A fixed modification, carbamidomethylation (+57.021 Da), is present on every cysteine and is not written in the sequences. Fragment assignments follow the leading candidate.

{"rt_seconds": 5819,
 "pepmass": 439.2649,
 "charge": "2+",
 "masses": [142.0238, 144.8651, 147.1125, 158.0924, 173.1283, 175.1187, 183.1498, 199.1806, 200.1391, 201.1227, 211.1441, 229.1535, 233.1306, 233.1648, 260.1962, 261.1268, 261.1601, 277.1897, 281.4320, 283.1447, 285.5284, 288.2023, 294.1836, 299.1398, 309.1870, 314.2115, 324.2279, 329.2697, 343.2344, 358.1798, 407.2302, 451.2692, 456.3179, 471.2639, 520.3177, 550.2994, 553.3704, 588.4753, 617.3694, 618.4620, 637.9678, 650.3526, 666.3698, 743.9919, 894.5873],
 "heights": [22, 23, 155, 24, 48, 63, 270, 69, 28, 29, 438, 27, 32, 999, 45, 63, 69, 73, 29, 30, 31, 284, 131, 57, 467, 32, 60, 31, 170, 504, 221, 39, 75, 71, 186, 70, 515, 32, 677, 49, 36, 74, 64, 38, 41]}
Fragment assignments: y1 +K = 147.1125, y2 +I = 260.1962, y3 +M[Oxidation] = 407.2302, y4 +L = 520.3177, y5 +P = 617.3694, y5^2 = 309.1870, b2 +FI = 261.1601, y3-CH4SO = 343.2344, y4-CH4SO = 456.3179, y5-CH4SO = 553.3704, y5-CH4SO^2 = 277.1897, a2 = 233.1648, internal IP-CO = 183.1498, internal IP = 211.1441, internal LM[Oxidation]-CO = 233.1306, internal LM[Oxidation] = 261.1268, internal IPL = 324.2279, internal PLM[Oxidation] = 358.1798, internal IPLM[Oxidation] = 471.2639
Proposed peptides:
1. FIPLM[Oxidation]IK (confident)
PTMs: oxidation on M5 | Precursor error: +1.1 ppm | Share of listed intensity explained: 78% | Backbone bonds with an ion: 5 of 6 | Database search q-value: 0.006 | Observed mass: 876.515 Da | Residues the ladder does not order: F1-I2

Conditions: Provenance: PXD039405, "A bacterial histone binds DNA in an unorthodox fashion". Recorded for this sample: organism: Bdellovibrio bacteriovorus; material: cells; extract: whole cell extract; method: Q Exactive, HCD, 120 min gradient. Enzyme used for proteolysis: trypsin. The data were collected using HCD fragmentation.